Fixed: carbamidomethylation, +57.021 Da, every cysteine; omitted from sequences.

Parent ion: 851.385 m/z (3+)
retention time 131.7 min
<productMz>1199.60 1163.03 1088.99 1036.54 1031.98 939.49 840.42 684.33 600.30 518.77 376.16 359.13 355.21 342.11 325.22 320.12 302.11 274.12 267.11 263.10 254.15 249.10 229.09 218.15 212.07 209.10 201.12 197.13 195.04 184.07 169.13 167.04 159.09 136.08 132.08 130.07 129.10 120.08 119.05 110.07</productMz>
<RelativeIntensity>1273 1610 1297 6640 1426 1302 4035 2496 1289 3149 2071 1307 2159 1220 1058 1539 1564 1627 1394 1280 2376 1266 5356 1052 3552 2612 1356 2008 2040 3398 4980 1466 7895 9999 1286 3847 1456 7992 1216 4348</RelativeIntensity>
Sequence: NNFDGFDLDWEYPVGVAEEHAK, probability 90%
Elemental formula: C116H158N28O38 | Share of listed intensity explained: 83% | Backbone bonds with an ion: 9 of 21 | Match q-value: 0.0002 | Precursor neutral mass: 2551.133 Da | Order not fixed by the main ion series: D4-E11, G15-V16, A17-E19, A21-K22
Peaks accounted for: 110.07 Imm-H | 120.08 Imm-F | 129.10 y1-H2O | 136.08 Imm-Y | 159.09 Imm-W | 169.13 internal PV-CO | 197.13 internal PV | 201.12 y2-NH3 | 209.10 internal HA | 212.07 b2-NH3 | 218.15 y2 | 229.09 b2 | 249.10 internal EH-H2O | 254.15 internal PVG | 263.10 internal FD | 267.11 internal EH | 274.12 internal DW-CO | 302.11 internal DW | 320.12 internal FDG | 355.21 y3 | 359.13 b3-NH3 | 376.16 b3 | 518.77 y10²⁺ | 600.30 y11²⁺ | 684.33 y6 | 840.42 y8 | 939.49 y9 | 1036.54 y10 | 1088.99 y19²⁺ | 1199.60 y11

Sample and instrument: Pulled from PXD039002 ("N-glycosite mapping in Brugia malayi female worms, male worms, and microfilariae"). Sampled organism(s): Brugia malayi. The sample was digested using trypsin. Mass spectrometer Q Exactive, fragmentation HCD.